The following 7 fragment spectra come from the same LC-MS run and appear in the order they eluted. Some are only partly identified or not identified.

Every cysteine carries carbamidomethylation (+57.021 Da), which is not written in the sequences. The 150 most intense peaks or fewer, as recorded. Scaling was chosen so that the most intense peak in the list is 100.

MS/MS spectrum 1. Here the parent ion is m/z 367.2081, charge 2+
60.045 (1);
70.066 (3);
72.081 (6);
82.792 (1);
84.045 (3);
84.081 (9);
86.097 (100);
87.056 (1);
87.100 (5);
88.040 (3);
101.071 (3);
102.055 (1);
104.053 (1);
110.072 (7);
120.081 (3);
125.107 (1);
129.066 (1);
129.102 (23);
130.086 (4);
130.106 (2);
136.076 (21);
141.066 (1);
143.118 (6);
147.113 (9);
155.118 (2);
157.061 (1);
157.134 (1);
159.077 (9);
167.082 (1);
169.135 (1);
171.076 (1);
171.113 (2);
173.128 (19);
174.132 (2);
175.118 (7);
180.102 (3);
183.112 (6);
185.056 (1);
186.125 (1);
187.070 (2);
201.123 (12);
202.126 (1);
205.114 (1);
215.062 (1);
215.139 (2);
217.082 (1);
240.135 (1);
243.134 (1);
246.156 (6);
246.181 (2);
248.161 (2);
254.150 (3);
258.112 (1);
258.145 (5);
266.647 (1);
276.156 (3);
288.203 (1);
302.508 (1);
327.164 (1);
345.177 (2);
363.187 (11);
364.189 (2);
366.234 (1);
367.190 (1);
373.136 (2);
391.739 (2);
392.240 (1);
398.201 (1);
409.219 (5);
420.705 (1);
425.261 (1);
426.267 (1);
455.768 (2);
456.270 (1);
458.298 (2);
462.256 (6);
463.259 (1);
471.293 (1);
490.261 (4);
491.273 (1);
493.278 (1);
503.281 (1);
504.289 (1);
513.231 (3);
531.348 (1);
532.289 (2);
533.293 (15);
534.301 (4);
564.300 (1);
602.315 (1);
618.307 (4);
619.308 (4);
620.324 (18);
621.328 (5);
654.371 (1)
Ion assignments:
ion	m/z
imm S	60.05
imm V	72.08
imm E-H2O	84.05
imm K-NH3	84.08
imm L/I	86.10
imm L/I iso1	87.10
imm E	102.06
y1-H2O	129.10
y1-NH3	130.09
y1-H2O iso1	130.11
int SA-H2O	141.07
int AV-CO	143.12
y1	147.11
int SA	159.08
int AV	171.11
a2	173.13
a2 iso1	174.13
b2-H2O	183.11
b2	201.12
b2 iso1	202.13
int SE	217.08
b3-H2O	254.15
y2-H2O	258.15
y2	276.16
y3-H2O	345.18
y3	363.19
y3 iso1	364.19
y4	462.26
y4 iso1	463.26
y5	533.29
y5 iso1	534.30
y6-H2O	602.32
y6	620.32
y6 iso1	621.33
Top hit: LSAVSEK
Estimated probability: 0.98
Theoretical neutral mass: 732.4018 Da
Precursor error: -0.2 ppm
Share of listed intensity explained: 70%
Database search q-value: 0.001
Neutral mass: 732.402 Da

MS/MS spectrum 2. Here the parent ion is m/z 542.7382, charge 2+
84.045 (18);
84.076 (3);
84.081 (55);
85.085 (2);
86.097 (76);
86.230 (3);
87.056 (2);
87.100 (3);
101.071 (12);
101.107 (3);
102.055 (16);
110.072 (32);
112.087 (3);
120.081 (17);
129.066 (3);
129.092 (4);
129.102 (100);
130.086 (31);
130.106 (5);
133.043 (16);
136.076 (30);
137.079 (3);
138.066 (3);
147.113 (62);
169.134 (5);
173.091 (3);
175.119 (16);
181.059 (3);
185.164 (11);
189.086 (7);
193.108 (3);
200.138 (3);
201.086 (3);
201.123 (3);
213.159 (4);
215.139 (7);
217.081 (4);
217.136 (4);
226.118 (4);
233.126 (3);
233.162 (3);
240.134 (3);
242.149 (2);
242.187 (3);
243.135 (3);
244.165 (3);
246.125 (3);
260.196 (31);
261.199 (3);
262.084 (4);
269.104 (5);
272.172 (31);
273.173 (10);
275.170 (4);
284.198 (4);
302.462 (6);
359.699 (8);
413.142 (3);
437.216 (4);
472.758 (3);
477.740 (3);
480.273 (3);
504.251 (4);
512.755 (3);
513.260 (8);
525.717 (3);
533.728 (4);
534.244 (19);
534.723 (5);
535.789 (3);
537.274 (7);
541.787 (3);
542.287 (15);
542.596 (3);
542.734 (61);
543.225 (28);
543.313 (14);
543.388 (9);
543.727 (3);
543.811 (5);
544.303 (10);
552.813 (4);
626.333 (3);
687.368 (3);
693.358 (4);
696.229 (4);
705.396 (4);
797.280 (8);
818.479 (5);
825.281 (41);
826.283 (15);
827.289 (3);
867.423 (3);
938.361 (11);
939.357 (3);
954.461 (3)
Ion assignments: -
Top hit: not identified
Neutral mass: 1083.462 Da

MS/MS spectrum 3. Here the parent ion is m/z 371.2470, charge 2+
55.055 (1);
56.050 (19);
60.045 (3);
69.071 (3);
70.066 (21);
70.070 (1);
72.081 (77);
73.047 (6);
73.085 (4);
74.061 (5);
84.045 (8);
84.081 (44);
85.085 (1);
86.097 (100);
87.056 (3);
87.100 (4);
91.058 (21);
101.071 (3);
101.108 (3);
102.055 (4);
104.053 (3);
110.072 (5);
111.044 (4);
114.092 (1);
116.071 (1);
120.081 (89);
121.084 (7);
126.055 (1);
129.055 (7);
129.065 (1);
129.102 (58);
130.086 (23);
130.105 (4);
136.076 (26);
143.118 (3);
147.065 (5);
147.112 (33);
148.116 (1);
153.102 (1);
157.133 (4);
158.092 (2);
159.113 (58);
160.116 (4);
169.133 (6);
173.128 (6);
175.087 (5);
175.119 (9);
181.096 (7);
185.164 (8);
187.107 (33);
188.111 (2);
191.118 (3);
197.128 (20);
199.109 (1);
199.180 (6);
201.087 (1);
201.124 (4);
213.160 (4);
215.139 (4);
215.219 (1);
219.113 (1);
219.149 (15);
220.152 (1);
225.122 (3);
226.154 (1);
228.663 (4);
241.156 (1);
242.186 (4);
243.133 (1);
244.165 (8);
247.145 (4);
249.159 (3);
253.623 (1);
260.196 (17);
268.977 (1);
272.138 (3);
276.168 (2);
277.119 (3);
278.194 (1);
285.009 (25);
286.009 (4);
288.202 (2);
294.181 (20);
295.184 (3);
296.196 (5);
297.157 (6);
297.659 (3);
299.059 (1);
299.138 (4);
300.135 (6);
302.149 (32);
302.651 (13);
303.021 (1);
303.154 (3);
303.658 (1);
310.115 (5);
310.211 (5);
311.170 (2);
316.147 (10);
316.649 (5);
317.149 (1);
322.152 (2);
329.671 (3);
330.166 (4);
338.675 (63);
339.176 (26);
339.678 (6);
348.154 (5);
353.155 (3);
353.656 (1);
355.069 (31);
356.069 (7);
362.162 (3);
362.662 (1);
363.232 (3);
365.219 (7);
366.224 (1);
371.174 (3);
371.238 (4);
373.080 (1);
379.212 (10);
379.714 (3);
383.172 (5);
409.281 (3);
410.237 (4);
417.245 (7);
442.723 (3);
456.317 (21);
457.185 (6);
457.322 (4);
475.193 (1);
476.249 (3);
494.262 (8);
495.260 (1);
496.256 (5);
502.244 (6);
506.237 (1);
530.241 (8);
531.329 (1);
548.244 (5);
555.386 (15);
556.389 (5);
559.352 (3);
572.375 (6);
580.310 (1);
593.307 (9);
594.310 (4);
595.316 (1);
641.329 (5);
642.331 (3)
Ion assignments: -
Top hit: unknown
Neutral mass: 740.479 Da

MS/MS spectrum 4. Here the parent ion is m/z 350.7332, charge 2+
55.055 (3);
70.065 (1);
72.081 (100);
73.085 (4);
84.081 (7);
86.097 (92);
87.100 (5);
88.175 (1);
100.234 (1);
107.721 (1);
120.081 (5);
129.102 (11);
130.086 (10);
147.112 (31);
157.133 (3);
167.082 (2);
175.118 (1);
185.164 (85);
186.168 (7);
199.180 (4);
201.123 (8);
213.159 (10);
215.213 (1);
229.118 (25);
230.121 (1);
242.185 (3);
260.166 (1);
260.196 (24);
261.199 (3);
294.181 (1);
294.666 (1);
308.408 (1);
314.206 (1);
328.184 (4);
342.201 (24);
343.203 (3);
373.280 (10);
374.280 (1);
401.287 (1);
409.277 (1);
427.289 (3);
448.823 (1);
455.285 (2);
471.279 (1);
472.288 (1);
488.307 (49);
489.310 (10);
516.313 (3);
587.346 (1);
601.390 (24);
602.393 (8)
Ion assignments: -
Top hit: none found
Neutral mass: 699.452 Da

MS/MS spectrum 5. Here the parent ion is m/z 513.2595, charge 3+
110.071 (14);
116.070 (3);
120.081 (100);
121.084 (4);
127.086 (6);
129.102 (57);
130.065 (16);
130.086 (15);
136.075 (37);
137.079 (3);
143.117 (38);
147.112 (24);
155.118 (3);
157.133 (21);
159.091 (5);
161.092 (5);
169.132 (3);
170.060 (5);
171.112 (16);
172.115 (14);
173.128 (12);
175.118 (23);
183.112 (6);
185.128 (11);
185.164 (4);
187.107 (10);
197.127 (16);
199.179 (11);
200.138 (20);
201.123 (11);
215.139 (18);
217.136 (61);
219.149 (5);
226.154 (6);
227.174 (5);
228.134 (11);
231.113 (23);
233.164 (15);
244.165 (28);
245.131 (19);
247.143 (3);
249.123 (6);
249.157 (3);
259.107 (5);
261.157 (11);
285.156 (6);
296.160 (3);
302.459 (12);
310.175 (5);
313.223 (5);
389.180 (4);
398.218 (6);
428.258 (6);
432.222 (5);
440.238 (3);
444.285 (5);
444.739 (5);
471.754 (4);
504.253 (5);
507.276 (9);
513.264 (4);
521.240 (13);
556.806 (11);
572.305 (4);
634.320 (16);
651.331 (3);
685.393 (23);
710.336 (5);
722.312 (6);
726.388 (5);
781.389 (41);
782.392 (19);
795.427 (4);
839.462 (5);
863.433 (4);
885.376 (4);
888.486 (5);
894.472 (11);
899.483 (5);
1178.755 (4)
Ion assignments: -
Top hit: none found
Neutral mass: 1536.757 Da

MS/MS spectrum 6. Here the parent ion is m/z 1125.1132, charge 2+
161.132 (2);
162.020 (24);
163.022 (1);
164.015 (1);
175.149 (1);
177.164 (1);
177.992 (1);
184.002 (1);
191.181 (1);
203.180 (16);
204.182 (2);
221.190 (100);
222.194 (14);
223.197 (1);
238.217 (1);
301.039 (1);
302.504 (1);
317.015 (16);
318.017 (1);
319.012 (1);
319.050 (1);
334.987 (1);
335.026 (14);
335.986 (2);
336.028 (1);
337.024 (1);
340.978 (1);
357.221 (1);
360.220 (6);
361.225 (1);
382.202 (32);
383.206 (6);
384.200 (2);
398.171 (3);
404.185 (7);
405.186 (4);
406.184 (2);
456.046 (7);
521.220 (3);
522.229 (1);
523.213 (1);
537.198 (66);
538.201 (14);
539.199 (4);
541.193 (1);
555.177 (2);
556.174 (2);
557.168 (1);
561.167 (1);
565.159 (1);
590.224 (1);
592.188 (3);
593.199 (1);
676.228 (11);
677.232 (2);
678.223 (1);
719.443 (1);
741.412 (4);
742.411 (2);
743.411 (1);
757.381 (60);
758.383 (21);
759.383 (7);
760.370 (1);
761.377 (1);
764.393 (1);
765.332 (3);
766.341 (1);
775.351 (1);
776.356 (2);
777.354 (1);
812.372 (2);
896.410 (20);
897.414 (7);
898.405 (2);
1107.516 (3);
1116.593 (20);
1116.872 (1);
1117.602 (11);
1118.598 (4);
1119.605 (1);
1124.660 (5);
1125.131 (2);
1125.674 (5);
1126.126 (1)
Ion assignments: -
Top hit: unknown
Neutral mass: 2248.212 Da

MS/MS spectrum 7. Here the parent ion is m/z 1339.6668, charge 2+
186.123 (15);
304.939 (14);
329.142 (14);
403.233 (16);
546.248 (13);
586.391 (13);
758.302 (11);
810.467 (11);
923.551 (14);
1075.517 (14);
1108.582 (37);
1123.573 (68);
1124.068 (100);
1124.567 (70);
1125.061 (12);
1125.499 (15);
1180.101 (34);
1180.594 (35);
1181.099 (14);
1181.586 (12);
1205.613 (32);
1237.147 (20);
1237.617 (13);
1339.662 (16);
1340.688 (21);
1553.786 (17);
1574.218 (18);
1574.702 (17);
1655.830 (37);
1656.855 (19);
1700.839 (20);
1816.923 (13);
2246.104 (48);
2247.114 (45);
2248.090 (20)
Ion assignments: -
Top hit: no confident match
Neutral mass: 2677.319 Da

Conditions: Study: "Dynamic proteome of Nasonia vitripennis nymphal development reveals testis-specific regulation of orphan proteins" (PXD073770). The biological source of the sample is Nasonia vitripennis. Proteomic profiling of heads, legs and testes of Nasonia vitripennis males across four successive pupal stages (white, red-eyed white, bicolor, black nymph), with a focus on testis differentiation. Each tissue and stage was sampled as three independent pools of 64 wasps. The protease here was trypsin. The peptides were measured on Q Exactive HF.